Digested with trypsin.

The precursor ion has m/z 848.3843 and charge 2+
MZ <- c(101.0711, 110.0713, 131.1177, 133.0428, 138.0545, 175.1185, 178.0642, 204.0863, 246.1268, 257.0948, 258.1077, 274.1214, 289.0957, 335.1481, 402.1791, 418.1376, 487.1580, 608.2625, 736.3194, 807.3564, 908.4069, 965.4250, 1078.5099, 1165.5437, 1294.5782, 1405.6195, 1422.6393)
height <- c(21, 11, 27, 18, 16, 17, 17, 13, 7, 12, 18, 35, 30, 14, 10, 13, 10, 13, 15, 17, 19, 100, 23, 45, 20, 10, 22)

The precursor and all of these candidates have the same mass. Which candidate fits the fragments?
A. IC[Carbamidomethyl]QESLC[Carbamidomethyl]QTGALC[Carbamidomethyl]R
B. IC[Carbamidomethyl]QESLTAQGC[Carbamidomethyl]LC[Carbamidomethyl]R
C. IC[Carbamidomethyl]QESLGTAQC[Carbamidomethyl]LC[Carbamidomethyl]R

Result: C, IC[Carbamidomethyl]QESLGTAQC[Carbamidomethyl]LC[Carbamidomethyl]R. b and y ion matches: 9 for A, 10 for B and 13 for C.

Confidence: confident
Matched peaks: 175.1185 (y1), 335.1481 (y2), 608.2625 (y4), 736.3194 (y5), 807.3564 (y6), 908.4069 (y7), 965.4250 (y8), 1078.5099 (y9), 1165.5437 (y10), 1294.5782 (y11), 1422.6393 (y12), 274.1214 (b2), 402.1791 (b3), 1405.6195 (y12-NH3), 246.1268 (a2), 258.1077 (QE internal), 289.0957 (C[Carbamidomethyl]Q internal), 418.1376 (C[Carbamidomethyl]QE internal), 101.0711 (Q immonium), 133.0428 (C(cam) immonium)